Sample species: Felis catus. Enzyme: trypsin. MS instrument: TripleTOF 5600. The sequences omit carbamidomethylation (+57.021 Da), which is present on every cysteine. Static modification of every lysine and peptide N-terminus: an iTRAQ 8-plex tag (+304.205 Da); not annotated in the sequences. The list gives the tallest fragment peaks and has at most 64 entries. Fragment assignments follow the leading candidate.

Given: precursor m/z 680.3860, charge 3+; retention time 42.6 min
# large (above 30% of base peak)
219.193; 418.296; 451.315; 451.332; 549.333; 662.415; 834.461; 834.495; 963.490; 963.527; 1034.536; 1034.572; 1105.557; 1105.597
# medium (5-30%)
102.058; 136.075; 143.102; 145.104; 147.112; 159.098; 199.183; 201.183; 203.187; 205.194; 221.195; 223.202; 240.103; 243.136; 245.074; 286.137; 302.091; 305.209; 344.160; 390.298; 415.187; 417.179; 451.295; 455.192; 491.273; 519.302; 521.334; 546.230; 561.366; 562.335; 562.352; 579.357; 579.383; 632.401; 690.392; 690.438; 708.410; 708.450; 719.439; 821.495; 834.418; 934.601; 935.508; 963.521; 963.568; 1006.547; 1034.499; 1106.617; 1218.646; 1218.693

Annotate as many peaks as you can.
245.074 = DE internal; 286.137 = LGD internal; 305.209 = cleaved tag; 390.298 = a1; 417.179 = MLGD internal; 418.296 = b1; 451.315 = y1; 521.334 = a2; 549.333 = b2; 561.366 = y2-H2O; 562.352 = y2-NH3; 579.383 = y2; 662.415 = b3; 690.392 = y3-H2O; 708.410 = y3; 719.439 = b4; 821.495 = y4; 834.461 = b5; 934.601 = y5; 935.508 = a6; 963.521 = b6; 1006.547 = a7; 1034.536 = b7; 1105.597 = b8; 1218.693 = b9

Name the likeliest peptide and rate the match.
1) IMLGDEAALLEQK, probability 99%

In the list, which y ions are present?
y1, y2, y3, y4 and y5.

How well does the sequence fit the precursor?
Calculated m/z: 680.3937; error: -11.4 ppm.

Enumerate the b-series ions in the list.
b1, b2, b3, b4, b5, b6, b7, b8 and b9.